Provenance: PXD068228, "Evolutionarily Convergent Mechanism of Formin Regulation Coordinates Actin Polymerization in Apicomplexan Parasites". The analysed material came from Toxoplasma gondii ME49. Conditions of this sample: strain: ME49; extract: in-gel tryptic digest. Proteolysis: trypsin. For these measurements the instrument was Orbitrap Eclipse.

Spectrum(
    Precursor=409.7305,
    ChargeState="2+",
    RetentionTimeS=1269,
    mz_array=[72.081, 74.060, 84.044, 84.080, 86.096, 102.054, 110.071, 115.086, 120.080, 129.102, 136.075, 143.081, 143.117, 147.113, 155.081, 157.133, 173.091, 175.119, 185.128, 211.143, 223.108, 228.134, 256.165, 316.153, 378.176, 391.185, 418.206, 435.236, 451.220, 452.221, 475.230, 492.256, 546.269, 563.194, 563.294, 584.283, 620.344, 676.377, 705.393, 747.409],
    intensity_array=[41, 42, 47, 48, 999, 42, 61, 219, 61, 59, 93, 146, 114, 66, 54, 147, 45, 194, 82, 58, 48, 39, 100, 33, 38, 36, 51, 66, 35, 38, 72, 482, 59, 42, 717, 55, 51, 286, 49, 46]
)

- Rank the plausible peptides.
  AALAGPYR
Match probability: 0.99
Runners-up: n/a

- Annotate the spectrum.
  175.119 -> y1 | 435.236 -> y3 | 492.256 -> y4 | 563.294 -> y5 | 676.377 -> y6 | 747.409 -> y7 | 143.081 -> b2 | 256.165 -> b3 | 418.206 -> y3-NH3 | 475.230 -> y4-NH3 | 546.269 -> y5-NH3 | 115.086 -> a2 | 155.081 -> int(GP) | 157.133 -> int(AL-CO) | 185.128 -> int(AL) | 86.096 -> Imm-L/I | 136.075 -> Imm-Y

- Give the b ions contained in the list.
  b2 and b3.

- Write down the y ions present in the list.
  y1, y3, y4, y5, y6 and y7.

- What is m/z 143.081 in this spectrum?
  m/z 143.081 = b2; the first 2 residues (AA), charge 1+.